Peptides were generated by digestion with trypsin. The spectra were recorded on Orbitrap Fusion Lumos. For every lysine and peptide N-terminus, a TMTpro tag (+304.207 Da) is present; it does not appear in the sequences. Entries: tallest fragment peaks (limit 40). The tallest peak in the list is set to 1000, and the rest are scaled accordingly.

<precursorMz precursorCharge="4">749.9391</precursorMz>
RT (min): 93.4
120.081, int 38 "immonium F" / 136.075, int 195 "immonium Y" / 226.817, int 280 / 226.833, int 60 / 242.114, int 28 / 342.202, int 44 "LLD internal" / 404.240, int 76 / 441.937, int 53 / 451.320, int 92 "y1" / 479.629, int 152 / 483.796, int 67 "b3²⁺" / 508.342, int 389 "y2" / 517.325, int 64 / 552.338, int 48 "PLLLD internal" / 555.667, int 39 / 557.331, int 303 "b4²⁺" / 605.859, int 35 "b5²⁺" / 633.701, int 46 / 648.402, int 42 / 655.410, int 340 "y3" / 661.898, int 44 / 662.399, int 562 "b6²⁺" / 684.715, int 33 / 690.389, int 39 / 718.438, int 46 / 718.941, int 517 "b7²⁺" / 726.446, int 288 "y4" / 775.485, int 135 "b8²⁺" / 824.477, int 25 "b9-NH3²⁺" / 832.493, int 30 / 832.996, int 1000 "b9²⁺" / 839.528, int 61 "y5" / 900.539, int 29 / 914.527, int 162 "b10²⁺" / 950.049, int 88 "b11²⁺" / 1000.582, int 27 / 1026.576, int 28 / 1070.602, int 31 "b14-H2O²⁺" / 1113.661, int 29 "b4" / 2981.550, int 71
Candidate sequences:
#1 KDNFPLLLDYATSAIAFGK, 99%
Modifications: only the fixed ones; Chemical formula: C122[13C]21H225N25[15N]6O37; Monoisotopic mass: 2995.7204 Da; Error: +2.3 ppm; Intensity explained: 79%; Order not shown by the fragments: K1-N3, T12-A14